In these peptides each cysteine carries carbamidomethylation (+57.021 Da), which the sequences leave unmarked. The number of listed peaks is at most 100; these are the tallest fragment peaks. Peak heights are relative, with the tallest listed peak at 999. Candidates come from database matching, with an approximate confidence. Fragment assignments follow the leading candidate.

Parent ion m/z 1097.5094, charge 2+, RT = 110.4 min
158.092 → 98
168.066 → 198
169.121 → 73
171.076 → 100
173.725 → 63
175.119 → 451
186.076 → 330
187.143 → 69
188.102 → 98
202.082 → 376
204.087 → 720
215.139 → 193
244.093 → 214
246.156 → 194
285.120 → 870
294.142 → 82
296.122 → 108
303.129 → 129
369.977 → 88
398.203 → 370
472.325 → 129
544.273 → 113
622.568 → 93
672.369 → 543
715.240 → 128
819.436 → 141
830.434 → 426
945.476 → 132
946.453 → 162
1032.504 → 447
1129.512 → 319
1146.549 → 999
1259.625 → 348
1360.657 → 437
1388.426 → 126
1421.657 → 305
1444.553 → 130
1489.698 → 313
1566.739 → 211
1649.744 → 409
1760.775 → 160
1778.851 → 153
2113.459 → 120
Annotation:
175.119 → y1 +R
246.156 → y2 +A
472.325 → y4 +LL
830.434 → y7 +NED
945.476 → y8 +D
1032.504 → y9 +S
1146.549 → y10 +N
1259.625 → y11 +I
1360.657 → y12 +T
1489.698 → y13 +E
1649.744 → y14 +C
202.082 → b2 +NS
303.129 → b3 +T
544.273 → b5 +LQ
158.092 → y1-17
1129.512 → y10-17
1760.775 → y15-17
285.120 → b3-18
398.203 → b4-18
187.143 → TL-28 internal
215.139 → TL internal
244.093 → NE internal
Match: NSTLQCETINSDNEDLLAR selected as M+1
Confidence: 90%
PTMs: only the fixed ones; Formula: C87H145N27O37S; Theoretical neutral mass: 2192.0015 Da; Cleavages seen: 13 of 18

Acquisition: Origin (species): Homo sapiens. Sample conditions: material: colon mucosa biopsy; clinical group: rheumatoid arthritis, gastrointestinal healthy; method: label-free LC-MS/MS, Q Exactive Plus, positive DDA. Cleavage enzyme: trypsin. The technique used to fragment the peptides was HCD.